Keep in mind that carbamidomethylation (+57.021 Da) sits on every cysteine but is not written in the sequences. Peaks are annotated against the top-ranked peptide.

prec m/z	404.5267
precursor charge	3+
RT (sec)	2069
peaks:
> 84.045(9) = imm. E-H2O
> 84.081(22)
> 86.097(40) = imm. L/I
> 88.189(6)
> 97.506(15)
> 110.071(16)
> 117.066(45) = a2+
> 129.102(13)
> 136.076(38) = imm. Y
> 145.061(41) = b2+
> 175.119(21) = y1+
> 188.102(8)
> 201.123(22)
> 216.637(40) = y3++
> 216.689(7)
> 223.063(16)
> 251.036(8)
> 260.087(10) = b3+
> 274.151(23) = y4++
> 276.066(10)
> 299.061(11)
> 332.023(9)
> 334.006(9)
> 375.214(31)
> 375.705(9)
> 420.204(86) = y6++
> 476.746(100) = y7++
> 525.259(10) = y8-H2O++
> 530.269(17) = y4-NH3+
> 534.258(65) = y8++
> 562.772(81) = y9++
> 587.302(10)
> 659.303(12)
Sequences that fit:
1. SGDIYEDRTR	near certain, 99%
PTMs: none | Formula: C49H78N16O20 | Calculated monoisotopic mass: 1210.5578 Da | Error: +0.4 ppm

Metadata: Organisms in this study: Leishmania tarentolae and Trypanosoma cruzi cruzi. The digestion used trypsin. Data were collected on Q Exactive.